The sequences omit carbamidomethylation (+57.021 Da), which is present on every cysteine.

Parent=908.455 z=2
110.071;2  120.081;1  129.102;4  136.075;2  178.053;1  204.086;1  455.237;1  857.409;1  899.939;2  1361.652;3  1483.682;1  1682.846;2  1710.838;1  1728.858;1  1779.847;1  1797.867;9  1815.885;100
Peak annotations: 136.08 = Imm-Y; 455.24 = b4; 899.94 = parent-NH3(2+); 1361.65 = y10; 1483.68 = b11-NH3; 1682.85 = a13; 1710.84 = b13; 1815.89 = parent
Proposed peptide: NPSRPWWERYQPIS (60%)

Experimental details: The material is from Mus musculus. The study asks whether loss of the imprinted gene neuronatin (Nnat) changes the processing of insulin and other bioactive peptides in the pancreas. Pancreas peptidomes from wild type littermates and Nnat-deficient mice carrying a paternal null allele were compared. Sample details: material: pancreas; extract: peptides, guanidine HCl extraction and solid phase extraction, reduced and alkylated. There was no protease digestion in this experiment. MS/MS acquired on Q Exactive.